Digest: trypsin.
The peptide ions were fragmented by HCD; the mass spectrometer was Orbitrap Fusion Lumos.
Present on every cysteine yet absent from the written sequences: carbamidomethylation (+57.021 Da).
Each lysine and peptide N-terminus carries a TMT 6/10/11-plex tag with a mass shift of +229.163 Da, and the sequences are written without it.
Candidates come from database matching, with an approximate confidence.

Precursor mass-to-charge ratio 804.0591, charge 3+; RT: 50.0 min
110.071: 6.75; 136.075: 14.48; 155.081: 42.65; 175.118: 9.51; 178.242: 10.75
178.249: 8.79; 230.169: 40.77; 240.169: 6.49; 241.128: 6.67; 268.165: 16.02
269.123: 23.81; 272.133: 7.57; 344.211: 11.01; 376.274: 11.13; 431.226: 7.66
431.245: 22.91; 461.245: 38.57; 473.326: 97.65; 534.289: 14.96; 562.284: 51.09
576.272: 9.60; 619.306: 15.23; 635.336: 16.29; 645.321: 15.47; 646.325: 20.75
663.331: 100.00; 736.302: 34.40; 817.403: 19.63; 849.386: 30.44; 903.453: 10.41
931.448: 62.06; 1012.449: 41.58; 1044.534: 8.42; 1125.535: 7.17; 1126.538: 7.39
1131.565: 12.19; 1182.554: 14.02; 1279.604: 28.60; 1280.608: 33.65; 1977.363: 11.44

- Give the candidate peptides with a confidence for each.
  NSMTPGNLSPGIYLCN(+0.98)ATNR, 98%

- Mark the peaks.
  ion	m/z
immonium Y	136.075
internal PG	155.081
y1	175.118
cleaved tag	230.169
internal PGI	268.165
internal PGN	269.123
y2-NH3	272.133
b1	344.211
internal PGIY	431.226
b2	431.245
y4	461.245
a3	534.289
b3	562.284
y5	576.272
a4	635.336
b4-H2O	645.321
b4	663.331
y6	736.302
b6	817.403
y7	849.386
a7	903.453
b7	931.448
y8	1012.449
b8	1044.534
y9	1125.535
y9 M+1	1126.538
b9	1131.565
y10	1182.554
y11	1279.604
y11 M+1	1280.608

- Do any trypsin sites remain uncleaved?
  There are none.

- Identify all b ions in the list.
  b1, b2, b3, b4, b6, b7, b8 and b9.

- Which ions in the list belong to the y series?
  y1, y4, y5, y6, y7, y8, y9, y10 and y11.